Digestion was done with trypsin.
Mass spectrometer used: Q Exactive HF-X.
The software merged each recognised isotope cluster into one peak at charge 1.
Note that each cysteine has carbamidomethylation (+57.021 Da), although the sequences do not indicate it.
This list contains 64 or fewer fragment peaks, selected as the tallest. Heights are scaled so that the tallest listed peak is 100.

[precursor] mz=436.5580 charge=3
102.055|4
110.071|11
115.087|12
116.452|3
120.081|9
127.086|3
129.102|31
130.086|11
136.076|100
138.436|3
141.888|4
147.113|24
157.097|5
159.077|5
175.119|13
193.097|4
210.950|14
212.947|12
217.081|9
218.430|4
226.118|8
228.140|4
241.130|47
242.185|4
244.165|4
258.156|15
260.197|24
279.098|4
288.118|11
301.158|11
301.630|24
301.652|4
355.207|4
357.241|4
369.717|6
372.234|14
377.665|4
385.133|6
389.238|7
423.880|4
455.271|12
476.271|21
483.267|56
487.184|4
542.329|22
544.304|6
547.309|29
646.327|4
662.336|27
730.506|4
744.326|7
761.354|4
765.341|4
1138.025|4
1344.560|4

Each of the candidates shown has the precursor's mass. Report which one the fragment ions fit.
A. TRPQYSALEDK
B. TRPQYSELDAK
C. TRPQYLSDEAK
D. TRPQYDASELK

Answer D: TRPQYDASELK. Matched b and y ions: 6 for A, 6 for B, 6 for C and 11 for D.

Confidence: near certain, 99%
Peak identities: 102.055: imm(E); 129.102: y1-H2O+; 130.086: y1-NH3+; 136.076: imm(Y); 147.113: y1+; 159.077: internal AS; 217.081: internal SE; 226.118: internal PQ; 241.130: b2-NH3+; 242.185: y2-H2O+; 258.156: b2+; 260.197: y2+; 279.098: internal YD; 288.118: internal ASE; 355.207: b3+; 389.238: y3+; 455.271: a4+; 476.271: y4+; 483.267: b4+; 547.309: y5+; 646.327: b5+; 662.336: y6+; 744.326: b6-NH3+; 761.354: b6+